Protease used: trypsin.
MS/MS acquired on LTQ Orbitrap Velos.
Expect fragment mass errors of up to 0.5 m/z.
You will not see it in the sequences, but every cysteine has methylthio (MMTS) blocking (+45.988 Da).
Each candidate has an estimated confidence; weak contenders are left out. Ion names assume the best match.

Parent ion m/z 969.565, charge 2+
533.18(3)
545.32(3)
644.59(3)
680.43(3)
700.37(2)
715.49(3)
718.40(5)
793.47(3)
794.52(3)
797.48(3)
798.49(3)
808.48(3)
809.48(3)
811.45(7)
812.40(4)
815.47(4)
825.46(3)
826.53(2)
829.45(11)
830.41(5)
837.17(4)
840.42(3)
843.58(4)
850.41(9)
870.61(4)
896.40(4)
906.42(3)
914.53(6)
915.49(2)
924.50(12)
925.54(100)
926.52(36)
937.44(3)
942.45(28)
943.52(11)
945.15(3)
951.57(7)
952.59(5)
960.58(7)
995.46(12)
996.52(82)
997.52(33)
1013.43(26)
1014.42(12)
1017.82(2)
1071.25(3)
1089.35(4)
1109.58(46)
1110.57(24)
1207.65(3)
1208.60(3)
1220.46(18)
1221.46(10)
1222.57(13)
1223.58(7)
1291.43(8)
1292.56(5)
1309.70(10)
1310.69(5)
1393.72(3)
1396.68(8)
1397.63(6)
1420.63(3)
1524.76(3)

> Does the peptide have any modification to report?
Modifications to report: none.

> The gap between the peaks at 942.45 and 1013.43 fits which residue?
A difference of 70.98 is observed; it matches alanine (A), residue mass 71.04.

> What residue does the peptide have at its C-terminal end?
The residue is lysine (K).

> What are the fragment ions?
925.54 (y9); 996.52 (y10); 1109.58 (y11); 926.52 (y9 13C); 997.52 (y10 13C); 942.45 (b9); 1013.43 (b10); 1222.57 (y12); 924.50 (b9-18); 995.46 (b10-18); 1014.42 (b10 13C); 829.45 (b8); 943.52 (b9 13C); 1309.70 (y13); 1396.68 (y14); 960.58 (prec-18(2+)); 1223.58 (b12); 1397.63 (y14 13C); 830.41 (b8 13C); 1310.69 (y13 13C); 545.32 (y5); 1524.76 (y15); 1393.72 (b14)

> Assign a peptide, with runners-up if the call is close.
VVSQQSSLLAPLAVDAVLK, probability 99%

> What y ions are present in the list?
y5, y9, y10, y11, y12, y13, y14 and y15.

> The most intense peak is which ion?
The ion y9 gives the peak at m/z 925.54; it corresponds to the last 9 residues (PLAVDAVLK), charge 1+.

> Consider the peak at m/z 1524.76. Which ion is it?
At m/z 1524.76 the ion is y15, which denotes the last 15 residues (QSSLLAPLAVDAVLK), charge 1+.